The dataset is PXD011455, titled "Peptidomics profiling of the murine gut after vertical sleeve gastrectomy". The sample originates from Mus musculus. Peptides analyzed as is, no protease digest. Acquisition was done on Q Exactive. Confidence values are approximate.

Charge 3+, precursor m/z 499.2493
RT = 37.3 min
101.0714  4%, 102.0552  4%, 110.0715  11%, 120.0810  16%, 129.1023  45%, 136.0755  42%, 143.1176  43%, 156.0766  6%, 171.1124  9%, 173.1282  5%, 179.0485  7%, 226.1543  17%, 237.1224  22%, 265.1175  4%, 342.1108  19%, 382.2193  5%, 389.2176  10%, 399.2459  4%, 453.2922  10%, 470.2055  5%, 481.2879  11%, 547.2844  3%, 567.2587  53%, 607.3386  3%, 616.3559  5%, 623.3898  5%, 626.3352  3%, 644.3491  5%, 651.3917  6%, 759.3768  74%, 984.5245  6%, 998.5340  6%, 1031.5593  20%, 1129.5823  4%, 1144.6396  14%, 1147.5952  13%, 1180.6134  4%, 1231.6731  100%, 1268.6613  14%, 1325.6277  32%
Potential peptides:
  GLPRQVYDPKYC(cam) (confidence 99%)
Elemental formula: C67H102N18O19S
Mass error: -1.9 ppm
Share of listed intensity explained: 48%
Cleavages seen: 6 of 11
Protein: Calponin-1 (Cnn1, Q08091)
Position in protein: 262-273
Species: Mus musculus
Residues the ladder does not order: G1-L2, P3-V6, Y7-D8
Assignments:
ion	m/z
y1	179.0485
y2	342.1108
y3	470.2055
y4	567.2587
y10	1325.6277
b2	171.1124
b6	651.3917
a2	143.1176
internal-PRQ	382.2193
internal-PKY	389.2176
internal-PRQV	481.2879
internal-PRQVY	644.3491
internal-PRQVYD	759.3768
imm Q	101.0714
imm Y	136.0755